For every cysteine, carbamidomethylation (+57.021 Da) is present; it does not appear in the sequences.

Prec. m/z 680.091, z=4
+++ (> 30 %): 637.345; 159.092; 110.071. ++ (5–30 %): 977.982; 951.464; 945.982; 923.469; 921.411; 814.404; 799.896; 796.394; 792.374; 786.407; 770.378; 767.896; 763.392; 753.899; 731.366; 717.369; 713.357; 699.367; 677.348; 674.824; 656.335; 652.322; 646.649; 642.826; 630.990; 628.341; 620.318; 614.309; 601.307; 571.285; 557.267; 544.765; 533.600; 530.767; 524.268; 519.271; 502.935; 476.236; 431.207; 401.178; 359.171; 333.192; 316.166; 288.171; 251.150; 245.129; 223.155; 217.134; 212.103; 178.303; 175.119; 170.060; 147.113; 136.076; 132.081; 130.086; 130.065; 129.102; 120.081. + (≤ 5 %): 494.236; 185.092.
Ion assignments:
147.113 → y1 +K
333.192 → y2 +W
519.271 → y3 +W
763.392 → y5 +PF
401.178 → b3 +RED
557.267 → b5 +VG
656.335 → b6 +V
713.357 → b7 +G
814.404 → b8 +T
951.464 → b9 +H
476.236 → b9++
544.765 → b10++ +H
601.307 → b11++ +L
674.824 → b12++ +M(ox)
731.366 → b13++ +I
799.896 → b14++ +H
533.600 → b14+++
614.309 → b16+++ +LE
977.982 → b17++ +N
652.322 → b17+++
129.102 → y1-H2O
130.086 → y1-NH3
316.166 → y2-NH3
796.394 → b8-H2O
628.341 → a6
786.407 → a8
923.469 → a9
212.103 → int NP
217.134 → int PF-CO
223.155 → int HL-CO
245.129 → int PF
251.150 → int HL
359.171 → int NPF
431.207 → int PFW
494.236 → int HLEN
110.071 → Imm-H
120.081 → Imm-F
159.092 → Imm-W
Peptide call: REDVGVGTHHLM(ox)IHLENPFWWK
P(correct): 99%
Mods: oxidation on M12 | Molecular formula: C125H181N35O32S | Monoisotopic mass: 2716.3333 Da | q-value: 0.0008 | Measured neutral mass: 2716.335 Da | Cleavage: one end was not made by the enzyme

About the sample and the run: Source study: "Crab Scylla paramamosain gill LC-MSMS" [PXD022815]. Material from Scylla paramamosain was analysed. For digestion, trypsin was used. These are HCD spectra acquired on Orbitrap Fusion Lumos.